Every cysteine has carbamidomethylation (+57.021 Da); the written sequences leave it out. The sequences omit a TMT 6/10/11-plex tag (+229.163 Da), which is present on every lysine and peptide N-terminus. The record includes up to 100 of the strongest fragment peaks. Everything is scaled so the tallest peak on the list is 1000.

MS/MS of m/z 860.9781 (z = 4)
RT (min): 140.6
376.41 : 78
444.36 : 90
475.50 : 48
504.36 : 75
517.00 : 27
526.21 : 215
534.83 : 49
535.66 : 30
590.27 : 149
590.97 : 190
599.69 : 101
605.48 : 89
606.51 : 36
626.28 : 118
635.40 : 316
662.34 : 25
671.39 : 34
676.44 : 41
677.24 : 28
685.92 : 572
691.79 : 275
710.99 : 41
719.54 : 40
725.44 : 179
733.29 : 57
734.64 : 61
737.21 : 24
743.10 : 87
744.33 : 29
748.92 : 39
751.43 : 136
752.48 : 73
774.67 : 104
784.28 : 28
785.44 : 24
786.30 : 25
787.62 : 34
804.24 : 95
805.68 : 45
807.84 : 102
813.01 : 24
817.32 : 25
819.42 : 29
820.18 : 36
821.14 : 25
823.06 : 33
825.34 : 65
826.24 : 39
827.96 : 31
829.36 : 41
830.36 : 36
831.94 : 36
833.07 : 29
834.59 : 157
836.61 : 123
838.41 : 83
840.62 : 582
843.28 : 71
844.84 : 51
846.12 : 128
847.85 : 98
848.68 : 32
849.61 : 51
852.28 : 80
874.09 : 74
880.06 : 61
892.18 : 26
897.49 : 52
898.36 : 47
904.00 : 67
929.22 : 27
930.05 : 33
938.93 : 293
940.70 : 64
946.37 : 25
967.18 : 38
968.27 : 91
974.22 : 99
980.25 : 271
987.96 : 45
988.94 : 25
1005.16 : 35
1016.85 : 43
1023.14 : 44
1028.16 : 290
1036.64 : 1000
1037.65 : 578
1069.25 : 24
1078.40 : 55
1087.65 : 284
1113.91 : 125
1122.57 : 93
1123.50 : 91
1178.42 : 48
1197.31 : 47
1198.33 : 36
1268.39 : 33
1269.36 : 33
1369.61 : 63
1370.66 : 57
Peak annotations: 504.36 -> y2 +QK | 605.48 -> y3 +T | 804.24 -> y5 +AQ | 938.93 -> y12++ | 626.28 -> y12+++ | 1036.64 -> y14++ +PV | 691.79 -> y14+++ | 1122.57 -> y16++ +AT | 444.36 -> b2 +DV | 751.43 -> b5 +PPL | 838.41 -> b6 +S | 1369.61 -> b11 | 774.67 -> b13-H2O++ | 606.51 -> y3 iso1 | 752.48 -> b5 iso1 | 1370.66 -> b11 iso1
ID: DVPPLSETEATPVPIKDM[+15.9949]EIAQTQK
Conf.: 99%
PTMs: oxidation on M18; Chemical formula: C143[13C]12H257N32[15N]3O49S; Precursor error: +3.0 ppm; Explained intensity: 27%; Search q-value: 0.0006; Organism: Homo sapiens; Neutral mass: 3439.883 Da

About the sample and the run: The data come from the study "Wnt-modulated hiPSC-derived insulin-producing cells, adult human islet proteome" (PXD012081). The biological source of the sample is Homo sapiens. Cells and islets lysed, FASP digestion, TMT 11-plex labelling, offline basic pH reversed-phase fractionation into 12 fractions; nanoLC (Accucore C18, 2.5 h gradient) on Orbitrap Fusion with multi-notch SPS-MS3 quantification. Peptides were produced with trypsin as the protease. Mass spectrometer: Orbitrap Fusion. Fragmentation method: CID. Expect fragment mass errors of up to 0.5 m/z.